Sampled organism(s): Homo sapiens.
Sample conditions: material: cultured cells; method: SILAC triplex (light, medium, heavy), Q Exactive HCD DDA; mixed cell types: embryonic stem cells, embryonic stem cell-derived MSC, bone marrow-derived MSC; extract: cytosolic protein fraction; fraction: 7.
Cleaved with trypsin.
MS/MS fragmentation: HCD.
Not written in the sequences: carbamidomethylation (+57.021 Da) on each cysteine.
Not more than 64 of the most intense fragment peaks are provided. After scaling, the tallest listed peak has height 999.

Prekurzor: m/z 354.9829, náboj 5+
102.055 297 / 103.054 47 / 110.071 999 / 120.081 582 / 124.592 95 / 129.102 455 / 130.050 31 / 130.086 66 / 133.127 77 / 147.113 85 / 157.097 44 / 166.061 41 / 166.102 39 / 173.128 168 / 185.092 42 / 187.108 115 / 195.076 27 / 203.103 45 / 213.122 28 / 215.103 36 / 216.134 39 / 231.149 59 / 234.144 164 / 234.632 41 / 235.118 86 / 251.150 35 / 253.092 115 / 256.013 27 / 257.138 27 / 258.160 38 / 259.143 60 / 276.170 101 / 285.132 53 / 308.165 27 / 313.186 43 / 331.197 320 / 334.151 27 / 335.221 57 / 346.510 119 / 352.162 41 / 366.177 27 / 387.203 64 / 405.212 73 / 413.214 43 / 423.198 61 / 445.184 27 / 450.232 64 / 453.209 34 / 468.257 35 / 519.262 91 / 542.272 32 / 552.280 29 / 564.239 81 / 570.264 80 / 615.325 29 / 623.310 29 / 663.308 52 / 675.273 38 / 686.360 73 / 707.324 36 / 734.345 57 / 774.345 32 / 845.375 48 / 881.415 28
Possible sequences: {"KFEESIHDVAFHPSK": 0.99}
PTMs: none; Mass error: +2.5 ppm; Intensity explained: 77%; Bond coverage: 10 of 14; Taxon: Homo sapiens; Precursor neutral mass: 1769.878 Da; Order not shown by the fragments: K1-F2, S5-I6, H7-V9
Peak identities: 102.06 (imm E), 110.07 (imm H), 120.08 (imm F), 129.10 (y1-H2O), 130.09 (y1-NH3), 147.11 (y1), 157.10 (y3-H2O++), 166.10 (y3++), 185.09 (internal-PS), 187.11 (internal-DV-CO), 215.10 (internal-DV), 216.13 (y2-H2O), 234.14 (y2), 234.63 (y4++), 235.12 (internal-HP), 251.15 (internal-IH), 253.09 (internal-HD), 257.14 (internal-FH-CO), 258.16 (b2-H2O), 259.14 (b2-NH3), 276.17 (b2), 285.13 (internal-FH), 308.17 (y5++), 313.19 (y3-H2O), 331.20 (y3), 346.51 (y9+++), 352.16 (internal-HDV), 366.18 (internal-IHD), 387.20 (b3-H2O), 405.21 (b3), 413.21 (y11+++), 423.20 (internal-HDVA), 453.21 (internal-SIHD), 468.26 (y4), 519.26 (y9++), 615.33 (y5), 686.36 (y6)